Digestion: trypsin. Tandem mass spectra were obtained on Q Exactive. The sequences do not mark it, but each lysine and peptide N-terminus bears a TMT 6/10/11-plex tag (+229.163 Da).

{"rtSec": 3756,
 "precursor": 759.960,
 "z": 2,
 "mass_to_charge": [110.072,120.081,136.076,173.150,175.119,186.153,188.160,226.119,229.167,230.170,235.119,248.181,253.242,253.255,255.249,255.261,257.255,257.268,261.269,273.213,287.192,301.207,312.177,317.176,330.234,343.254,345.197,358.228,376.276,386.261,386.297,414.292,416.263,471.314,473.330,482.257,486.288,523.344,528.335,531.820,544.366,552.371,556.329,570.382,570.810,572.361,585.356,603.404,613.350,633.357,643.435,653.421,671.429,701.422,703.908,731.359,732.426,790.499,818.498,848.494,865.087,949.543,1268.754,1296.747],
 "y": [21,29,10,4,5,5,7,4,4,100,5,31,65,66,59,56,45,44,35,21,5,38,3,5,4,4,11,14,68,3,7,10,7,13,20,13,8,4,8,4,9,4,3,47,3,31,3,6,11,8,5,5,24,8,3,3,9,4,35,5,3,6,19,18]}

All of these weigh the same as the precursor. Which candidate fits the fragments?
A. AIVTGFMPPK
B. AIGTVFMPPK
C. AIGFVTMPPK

Candidate B, AIGTVFMPPK. The matched b and y ions number 10 for A, 12 for B and 9 for C.

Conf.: 99%
Explained peaks: {"y1": 376.28, "y2": 473.33, "y3": 570.38, "y4": 701.42, "y5": 848.49, "b1": 301.21, "b2": 414.29, "b3": 471.31, "b4": 572.36, "b5": 671.43, "b6": 818.50, "b7": 949.54, "y3-H2O": 552.37, "b5-H2O": 653.42, "a1": 273.21, "a2": 386.30, "a4": 544.37, "a5": 643.44, "a6": 790.50, "Imm-F": 120.08, "tag ion": 230.17}